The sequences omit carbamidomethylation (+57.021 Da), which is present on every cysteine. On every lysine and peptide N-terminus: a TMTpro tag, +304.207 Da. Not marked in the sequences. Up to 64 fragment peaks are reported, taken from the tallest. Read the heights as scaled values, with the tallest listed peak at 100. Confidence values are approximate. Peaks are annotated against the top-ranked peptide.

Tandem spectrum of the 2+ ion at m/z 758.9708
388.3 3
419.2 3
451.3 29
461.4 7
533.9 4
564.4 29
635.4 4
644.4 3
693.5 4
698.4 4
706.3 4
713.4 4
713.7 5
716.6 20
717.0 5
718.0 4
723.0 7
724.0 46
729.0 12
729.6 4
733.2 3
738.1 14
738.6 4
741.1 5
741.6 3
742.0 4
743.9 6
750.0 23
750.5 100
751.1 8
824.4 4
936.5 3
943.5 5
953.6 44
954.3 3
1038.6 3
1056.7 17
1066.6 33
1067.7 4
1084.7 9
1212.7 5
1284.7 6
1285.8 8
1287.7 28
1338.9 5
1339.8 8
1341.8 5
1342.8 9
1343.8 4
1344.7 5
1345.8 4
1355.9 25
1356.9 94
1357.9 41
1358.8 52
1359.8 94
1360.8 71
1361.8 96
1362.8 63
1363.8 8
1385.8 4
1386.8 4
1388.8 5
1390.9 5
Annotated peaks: y1 at 451.3 | y2 at 564.4 | y3 at 693.5 | y5 at 943.5 | y6 at 1056.7 | b1 at 461.4 | b4 at 824.4 | b5 at 953.6 | b6 at 1066.6 | b3-NH3 at 644.4 | b5-NH3 at 936.5 | precursor-H2O^2 at 750.0 | b6 13C at 1067.7
Best candidate: RISYEIK
Assignment confidence: probable
Modified residues: only the fixed ones
Molecular formula: C57[13C]14H119N13[15N]4O18
Calculated mass: 1515.9270 Da
Precursor error: +0.0 ppm
Explained intensity: 18%
Cleavages seen: 5 of 6
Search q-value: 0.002
Protein match: B12-binding domain-containing protein (KY5_0358, A0A291Q1K8)
Position in protein: 342-348
Protein's organism: Streptomyces formicae
Measured neutral mass: 1515.927 Da

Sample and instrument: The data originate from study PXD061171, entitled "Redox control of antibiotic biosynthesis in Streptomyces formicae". Sample from Streptomyces formicae. Sample conditions: material: whole-cell biomass; medium: SFM agar; time: 5 days growth. For digestion, trypsin was used. Spectra were acquired by CID fragmentation; the instrument was Orbitrap Eclipse. Fragment tolerance: 0.5 m/z.